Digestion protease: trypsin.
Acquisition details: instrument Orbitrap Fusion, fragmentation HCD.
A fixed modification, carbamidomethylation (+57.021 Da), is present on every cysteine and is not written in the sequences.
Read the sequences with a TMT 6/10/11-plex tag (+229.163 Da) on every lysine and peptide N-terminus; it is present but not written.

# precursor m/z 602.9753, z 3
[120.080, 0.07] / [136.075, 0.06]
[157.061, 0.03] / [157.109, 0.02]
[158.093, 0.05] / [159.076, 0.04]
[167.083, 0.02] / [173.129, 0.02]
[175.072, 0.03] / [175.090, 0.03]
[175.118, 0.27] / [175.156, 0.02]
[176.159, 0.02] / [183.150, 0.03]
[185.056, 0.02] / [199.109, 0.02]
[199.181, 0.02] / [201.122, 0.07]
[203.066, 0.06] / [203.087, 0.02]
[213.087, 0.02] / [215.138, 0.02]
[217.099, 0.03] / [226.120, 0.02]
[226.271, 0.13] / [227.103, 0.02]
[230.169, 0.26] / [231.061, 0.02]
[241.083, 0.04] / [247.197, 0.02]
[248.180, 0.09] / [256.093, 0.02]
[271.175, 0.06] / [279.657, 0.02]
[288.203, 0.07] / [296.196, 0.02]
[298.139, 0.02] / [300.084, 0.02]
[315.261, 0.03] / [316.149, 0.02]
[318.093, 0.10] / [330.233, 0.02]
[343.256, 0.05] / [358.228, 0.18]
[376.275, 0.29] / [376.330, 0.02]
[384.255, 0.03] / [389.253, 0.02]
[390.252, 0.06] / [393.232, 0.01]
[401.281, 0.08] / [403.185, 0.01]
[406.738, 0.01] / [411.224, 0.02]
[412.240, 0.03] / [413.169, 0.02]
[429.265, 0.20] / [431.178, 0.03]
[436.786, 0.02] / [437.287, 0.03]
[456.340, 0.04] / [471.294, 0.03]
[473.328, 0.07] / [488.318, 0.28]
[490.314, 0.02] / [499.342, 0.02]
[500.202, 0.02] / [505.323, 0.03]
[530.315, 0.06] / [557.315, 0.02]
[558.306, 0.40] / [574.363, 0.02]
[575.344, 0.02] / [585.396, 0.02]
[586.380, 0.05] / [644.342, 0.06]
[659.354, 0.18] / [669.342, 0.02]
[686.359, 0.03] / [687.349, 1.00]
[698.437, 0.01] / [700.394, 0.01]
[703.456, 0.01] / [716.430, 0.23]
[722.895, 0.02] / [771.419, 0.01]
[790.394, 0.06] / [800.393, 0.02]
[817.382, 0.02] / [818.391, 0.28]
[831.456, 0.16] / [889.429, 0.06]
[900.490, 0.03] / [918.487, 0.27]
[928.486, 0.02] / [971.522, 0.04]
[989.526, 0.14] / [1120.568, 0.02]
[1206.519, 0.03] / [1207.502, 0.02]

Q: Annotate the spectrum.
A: y1-18 at 157.109, y1-17 at 158.093, int. AS at 159.076, int. LS-28 at 173.129, int. SD-28 at 175.072, y1 at 175.118, int. SD-18 at 185.056, int. LS at 201.122, int. SD at 203.066, intact tag at 230.169, int. DD at 231.061, y2-17 at 271.175, y2 at 288.203, int. DLS-18 at 298.139, int. SDD-18 at 300.084, int. DLS at 316.149, int. SDD at 318.093, a1 at 330.233, b1 at 358.228, y3-17 at 384.255, y3 at 401.281, b2-17 at 412.240, b2 at 429.265, int. SDDL at 431.178, y4-17 at 471.294, y4 at 488.318, a3 at 530.315, b3 at 558.306, a4 at 659.354, b4-18 at 669.342, b4 at 687.349, y6 at 716.430, a5 at 790.394, b5 at 818.391, y7 at 831.456, b6 at 889.429, y8 at 918.487, y9-18 at 971.522, y9 at 989.526, y10 at 1120.568, b9 at 1206.519

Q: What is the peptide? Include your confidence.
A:
1. QAEEMASDDLSLIR - firm

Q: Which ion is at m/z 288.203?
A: m/z 288.203 is y2: the last 2 residues (IR), charge 1+.

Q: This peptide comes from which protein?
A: Baculoviral IAP repeat-containing protein 2 (BIRC2, Q13490), residues 449 to 462.

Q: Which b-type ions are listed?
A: b1, b2, b3, b4, b5, b6 and b9.

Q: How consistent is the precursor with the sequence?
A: The calculated value is m/z 602.9750, and the resulting error is +0.5 ppm.